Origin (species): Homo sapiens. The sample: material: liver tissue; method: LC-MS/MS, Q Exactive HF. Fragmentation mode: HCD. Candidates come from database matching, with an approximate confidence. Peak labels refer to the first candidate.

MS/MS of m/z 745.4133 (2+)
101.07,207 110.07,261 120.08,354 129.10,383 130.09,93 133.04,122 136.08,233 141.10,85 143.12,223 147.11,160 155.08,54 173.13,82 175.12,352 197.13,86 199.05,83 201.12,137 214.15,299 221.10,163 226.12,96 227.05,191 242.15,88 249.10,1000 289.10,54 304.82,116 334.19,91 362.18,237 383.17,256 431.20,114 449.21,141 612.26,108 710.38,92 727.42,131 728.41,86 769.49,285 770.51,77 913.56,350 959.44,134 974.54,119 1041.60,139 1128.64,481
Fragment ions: y1 175.12; y7 769.49; y9 913.56; y10 1041.60; y11 1128.64; b2 249.10; b3 362.18; b4-18 431.20; a2 221.10; a3 334.19; PG internal 155.08; IS-28 internal 173.13; IS internal 201.12; imm Q 101.07; imm H 110.07
Possible sequences:
  (pyro)-QHISQGSPGILTLR (prob. 0.90)
Modified residues: cyclisation to pyroglutamate on the N-terminus; Elemental formula: C65H108N20O20; Intensity explained: 51%; Backbone bonds with an ion: 6 of 13; Protein: Ubiquitin-like modifier-activating enzyme 7 (UBA7, P41226); Location: 182-195